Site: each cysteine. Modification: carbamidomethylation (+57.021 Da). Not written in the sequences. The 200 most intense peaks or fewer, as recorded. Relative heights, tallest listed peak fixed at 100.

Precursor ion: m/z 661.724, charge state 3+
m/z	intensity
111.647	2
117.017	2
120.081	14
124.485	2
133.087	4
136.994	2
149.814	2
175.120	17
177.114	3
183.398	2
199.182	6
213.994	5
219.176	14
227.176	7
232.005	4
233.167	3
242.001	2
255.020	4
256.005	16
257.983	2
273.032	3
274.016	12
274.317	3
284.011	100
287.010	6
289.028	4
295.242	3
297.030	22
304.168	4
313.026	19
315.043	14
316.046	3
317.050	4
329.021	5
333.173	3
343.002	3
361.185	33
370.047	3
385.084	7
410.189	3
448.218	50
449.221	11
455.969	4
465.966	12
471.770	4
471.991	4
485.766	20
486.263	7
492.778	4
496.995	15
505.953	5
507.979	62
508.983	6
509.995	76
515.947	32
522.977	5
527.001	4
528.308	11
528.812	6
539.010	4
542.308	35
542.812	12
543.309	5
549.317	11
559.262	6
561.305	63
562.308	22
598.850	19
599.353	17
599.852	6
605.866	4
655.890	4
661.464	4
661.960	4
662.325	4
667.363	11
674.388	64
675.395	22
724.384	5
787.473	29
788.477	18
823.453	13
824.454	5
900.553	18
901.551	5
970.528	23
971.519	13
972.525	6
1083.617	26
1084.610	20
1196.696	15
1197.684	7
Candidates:
1) VGLM(+15.99)HIGVFILLLLSGER - 0.99
Matched intensity: 49%
Backbone bonds with an ion: 11 of 17
Protein: Protein HID1 (HID1, Q8IV36)
Observed mass: 1982.150 Da
Order not shown by the fragments: V1-I6, G16-E17
Peak assignments: y1 +R 175.120, y3 +GE 361.185, y4 +S 448.218, y5 +L 561.305, y6 +L 674.388, y7 +L 787.473, y8 +L 900.553, b6 667.363, b7 +G 724.384, b8 +V 823.453, b9 +F 970.528, b9^2 485.766, b10 +I 1083.617, b10^2 542.308, b11 +L 1196.696, b11^2 598.850, int. IL-28 199.182, int. IL 227.176, int. GVF 304.168, immonium F 120.081, y4 isotope 449.221, b9^2 isotope 486.263, b10^2 isotope 542.812, b10^2 2nd isotope 543.309, y5 isotope 562.308, b11^2 isotope 599.353, b11^2 2nd isotope 599.852, y6 isotope 675.395, y7 isotope 788.477, b8 isotope 824.454, y8 isotope 901.551

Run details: organism=Homo sapiens. The protease here was trypsin. Note that fragmentation was by HCD.